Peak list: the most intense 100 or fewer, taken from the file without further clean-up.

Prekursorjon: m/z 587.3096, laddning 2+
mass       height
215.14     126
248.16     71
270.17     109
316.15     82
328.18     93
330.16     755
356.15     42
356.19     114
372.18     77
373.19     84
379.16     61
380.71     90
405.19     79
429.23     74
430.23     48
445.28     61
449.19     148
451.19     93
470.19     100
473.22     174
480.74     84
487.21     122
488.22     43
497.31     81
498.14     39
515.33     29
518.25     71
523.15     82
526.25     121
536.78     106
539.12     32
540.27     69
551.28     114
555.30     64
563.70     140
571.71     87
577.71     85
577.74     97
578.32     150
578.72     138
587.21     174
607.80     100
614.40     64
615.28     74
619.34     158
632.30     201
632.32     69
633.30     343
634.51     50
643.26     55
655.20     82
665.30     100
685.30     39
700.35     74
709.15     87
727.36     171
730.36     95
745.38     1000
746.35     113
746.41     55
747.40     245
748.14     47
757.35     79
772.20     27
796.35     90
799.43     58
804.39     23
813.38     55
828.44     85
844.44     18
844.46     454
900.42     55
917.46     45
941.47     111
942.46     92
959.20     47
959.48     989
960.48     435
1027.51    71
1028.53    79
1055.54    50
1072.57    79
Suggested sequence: TLDVLNENQK, 0.99
PTMs: none
Chemical formula: C49H84N14O19
Calculated monoisotopic mass: 1172.6037 Da
Error: +0.8 ppm
Explained intensity: 47%
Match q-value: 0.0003
Precursor neutral mass: 1172.605 Da
Residues whose order the peaks leave open: E7-Q9
Fragment matches: 518.25 y4; 632.30 y5; 745.38 y6; 373.19 y6^2; 844.46 y7; 959.48 y8; 1072.57 y9; 536.78 y9^2; 215.14 b2; 330.16 b3; 429.23 b4; 1027.51 b9; 372.18 y3-NH3; 615.28 y5-NH3; 727.36 y6-H2O; 941.47 y8-H2O; 942.46 y8-NH3; 1055.54 y9-NH3; 960.48 y8 M+1

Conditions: Taxonomy: Flavobacterium johnsoniae. Sample conditions: medium: CYE medium. The sample was digested using trypsin. For these measurements the instrument was timsTOF Pro.